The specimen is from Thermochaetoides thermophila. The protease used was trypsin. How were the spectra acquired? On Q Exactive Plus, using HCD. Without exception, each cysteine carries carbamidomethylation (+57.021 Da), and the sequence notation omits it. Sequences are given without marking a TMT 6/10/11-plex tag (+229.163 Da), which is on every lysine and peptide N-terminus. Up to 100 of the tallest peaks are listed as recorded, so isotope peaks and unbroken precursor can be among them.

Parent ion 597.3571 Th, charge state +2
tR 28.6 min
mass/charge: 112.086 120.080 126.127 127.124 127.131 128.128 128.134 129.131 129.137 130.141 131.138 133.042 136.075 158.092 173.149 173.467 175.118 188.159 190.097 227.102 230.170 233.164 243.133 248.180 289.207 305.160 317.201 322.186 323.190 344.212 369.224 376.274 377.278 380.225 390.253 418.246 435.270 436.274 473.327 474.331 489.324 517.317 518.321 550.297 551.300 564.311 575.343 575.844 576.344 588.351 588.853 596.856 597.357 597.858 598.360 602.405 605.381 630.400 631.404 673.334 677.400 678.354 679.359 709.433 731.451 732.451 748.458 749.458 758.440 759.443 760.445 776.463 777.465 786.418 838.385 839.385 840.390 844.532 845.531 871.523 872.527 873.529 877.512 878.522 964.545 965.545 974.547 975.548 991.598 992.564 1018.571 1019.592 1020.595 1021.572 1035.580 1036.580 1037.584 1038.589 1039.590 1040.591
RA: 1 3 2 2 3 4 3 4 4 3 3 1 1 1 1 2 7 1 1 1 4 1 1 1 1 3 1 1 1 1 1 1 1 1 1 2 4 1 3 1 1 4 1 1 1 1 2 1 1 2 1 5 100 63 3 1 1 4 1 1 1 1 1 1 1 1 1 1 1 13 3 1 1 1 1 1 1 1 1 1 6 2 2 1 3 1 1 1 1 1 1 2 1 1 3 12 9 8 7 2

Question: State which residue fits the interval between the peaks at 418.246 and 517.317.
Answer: It works out to 99.071, which fits valine (V) (residue mass 99.068).

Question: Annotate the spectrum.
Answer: 112.086 (immonium R-NH3), 120.080 (immonium F), 126.127 (tag reporter), 127.124 (tag reporter), 127.131 (tag reporter), 128.128 (tag reporter), 128.134 (tag reporter), 129.131 (tag reporter), 129.137 (tag reporter), 130.141 (tag reporter), 131.138 (tag reporter), 158.092 (y1-NH3), 175.118 (y1), 230.170 (tag ion), 243.133 (internal-IE), 289.207 (a1), 305.160 (y2-NH3), 317.201 (b1), 322.186 (y2), 323.190 (y2 isotope), 380.225 (y6-NH3++), 390.253 (a2), 418.246 (b2), 435.270 (y3), 436.274 (y3 isotope), 489.324 (a3), 517.317 (b3), 518.321 (b3 isotope), 564.311 (y4), 588.351 (parent-H2O++), 588.853 (parent-H2O++ isotope), 597.357 (parent++), 597.858 (parent++ isotope), 598.360 (parent++ 2nd isotope), 602.405 (a4), 630.400 (b4), 631.404 (b4 isotope), 677.400 (y5), 731.451 (a5), 732.451 (a5 isotope), 759.443 (b5), 760.445 (b5 isotope), 776.463 (y6), 777.465 (y6 isotope), 844.532 (a6), 845.531 (a6 isotope), 872.527 (b6), 873.529 (b6 isotope), 877.512 (y7), 878.522 (y7 isotope), 991.598 (a7), 1019.592 (b7), 1020.595 (b7 isotope)

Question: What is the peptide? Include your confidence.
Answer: {"STVIELFR": "99%"}

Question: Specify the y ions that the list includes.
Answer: y1, y2, y3, y4, y5, y6 and y7.